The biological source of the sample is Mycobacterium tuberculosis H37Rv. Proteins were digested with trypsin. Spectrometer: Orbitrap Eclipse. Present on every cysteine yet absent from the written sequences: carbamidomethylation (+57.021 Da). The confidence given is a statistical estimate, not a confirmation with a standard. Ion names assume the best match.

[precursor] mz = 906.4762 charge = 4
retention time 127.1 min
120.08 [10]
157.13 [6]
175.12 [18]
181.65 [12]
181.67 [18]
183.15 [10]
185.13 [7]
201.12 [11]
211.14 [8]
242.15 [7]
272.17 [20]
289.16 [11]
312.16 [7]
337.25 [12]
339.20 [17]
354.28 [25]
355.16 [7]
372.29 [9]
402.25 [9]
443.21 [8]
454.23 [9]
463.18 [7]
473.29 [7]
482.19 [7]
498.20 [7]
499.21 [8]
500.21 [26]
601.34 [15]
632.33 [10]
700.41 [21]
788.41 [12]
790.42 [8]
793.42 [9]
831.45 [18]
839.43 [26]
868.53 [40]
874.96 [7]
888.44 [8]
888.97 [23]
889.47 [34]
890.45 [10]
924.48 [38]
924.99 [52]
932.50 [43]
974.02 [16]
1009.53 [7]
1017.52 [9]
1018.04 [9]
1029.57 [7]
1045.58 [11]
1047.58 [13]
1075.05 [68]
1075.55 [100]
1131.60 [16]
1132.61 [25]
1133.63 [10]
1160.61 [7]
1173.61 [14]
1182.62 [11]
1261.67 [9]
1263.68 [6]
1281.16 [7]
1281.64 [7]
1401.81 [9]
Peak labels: 175.12 = y1 +R | 289.16 = y2 +N | 402.25 = y3 +I | 473.29 = y4 +A | 601.34 = y5 +Q | 700.41 = y6 +V | 831.45 = y7 +M | 932.50 = y8 +T | 1045.58 = y9 +L | 1132.61 = y10 +S | 1160.61 = y32 3+ | 632.33 = b11 2+ | 839.43 = b15 2+ | 888.97 = b16 2+ +V | 924.48 = b17 2+ +A | 974.02 = b18 2+ +V | 1017.52 = b19 2+ +S | 1075.05 = b20 2+ +D | 1131.60 = b21 2+ +I | 788.41 = b22 3+ +T | 1173.61 = b22-NH3 2+ | 1281.16 = b24-NH3 2+ | 157.13 = IA-CO internal | 185.13 = IA internal | 201.12 = SL internal | 242.15 = QI internal | 889.47 = b16 2+ iso1 | 924.99 = b17 2+ iso1 | 1075.55 = b20 2+ iso1
Putative peptide: [Acetyl]-TQIADRPARPDETLAVAVSDITQSLTMVQAINR
How sure: 99%
Modifications: acetylation on the N-terminus; Molecular formula: C153H260N46O53S; Calculated mass: 3621.8785 Da; Precursor error: -0.8 ppm; Share of listed intensity explained: 62%; Bond coverage: 20 of 32; Species: Mycobacterium tuberculosis; Order not shown by the fragments: Q2-D11, E12-A15